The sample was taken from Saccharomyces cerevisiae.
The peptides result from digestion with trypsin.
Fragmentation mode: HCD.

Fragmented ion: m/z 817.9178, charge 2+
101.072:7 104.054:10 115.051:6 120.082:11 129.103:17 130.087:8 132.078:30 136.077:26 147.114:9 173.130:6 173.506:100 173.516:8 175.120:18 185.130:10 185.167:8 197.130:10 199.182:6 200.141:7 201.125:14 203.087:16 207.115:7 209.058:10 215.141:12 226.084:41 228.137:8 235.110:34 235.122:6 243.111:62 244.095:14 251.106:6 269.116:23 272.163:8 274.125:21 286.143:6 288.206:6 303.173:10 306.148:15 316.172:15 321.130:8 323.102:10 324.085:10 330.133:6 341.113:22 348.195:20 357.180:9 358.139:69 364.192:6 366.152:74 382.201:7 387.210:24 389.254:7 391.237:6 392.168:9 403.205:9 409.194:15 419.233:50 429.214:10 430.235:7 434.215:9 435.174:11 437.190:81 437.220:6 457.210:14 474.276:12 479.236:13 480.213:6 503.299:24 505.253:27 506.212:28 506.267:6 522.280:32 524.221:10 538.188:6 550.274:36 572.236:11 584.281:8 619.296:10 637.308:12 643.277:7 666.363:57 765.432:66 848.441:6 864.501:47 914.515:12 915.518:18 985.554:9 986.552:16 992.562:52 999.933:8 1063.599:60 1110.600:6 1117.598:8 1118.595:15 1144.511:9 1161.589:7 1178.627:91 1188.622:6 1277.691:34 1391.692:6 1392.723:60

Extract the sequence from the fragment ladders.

From precursor m/z 817.9178 and charge 2+, the neutral mass comes to 1633.821 Da.

We read the y series from the C-terminus, starting from water plus a proton (19.018):
y1 175.120: +156.102 = R
y2 288.206: +113.086 = L/I
y3 389.254: +101.048 = T
y4 503.299: +114.045 = N
y5 666.363: +163.064 = Y
y6 765.432: +99.069 = V
y7 864.501: +99.069 = V
y8 992.562: +128.061 = Q
y9 1063.599: +71.037 = A
y10 1178.627: +115.028 = D
y11 1277.691: +99.064 = V
y12 1392.723: +115.032 = D
Going from the last y ion to the whole peptide (MH+): 242.11 = possibly N + Q (order not shown)

The b series is read from the N-terminus and starts from a proton (1.007):
b2 243.111: +242.104 = possibly N + Q (order not shown)
b3 358.139: +115.028 = D
b4 457.210: +99.071 = V
b5 572.236: +115.026 = D
b6 643.277: +71.041 = A

The steps fix [gap 242.104]DVDAQVVYNTLR, where a mass stands for residues that they leave open. Mass does not tell L from I, so L stands for either.

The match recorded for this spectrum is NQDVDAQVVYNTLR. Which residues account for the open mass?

NQ weighs 242.102, for the gap of 242.104.
Its calculated mass is 1633.806 Da, and the precursor gives 1633.821.

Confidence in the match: confident
Matched peaks: immonium Q = 101.072, immonium Y = 136.077, y1 = 175.120, b2-NH3 = 226.084, b2 = 243.111, int. VDA = 286.143, y2 = 288.206, int. DVD = 330.133, b3-NH3 = 341.113, b3 = 358.139, y3 = 389.254, a4 = 429.214, b4 = 457.210, y4 = 503.299, b5 = 572.236, b6 = 643.277, y5 = 666.363, y6 = 765.432, y7 = 864.501, y8 = 992.562, y9 = 1063.599, y10 = 1178.627, y11 = 1277.691, y12 = 1392.723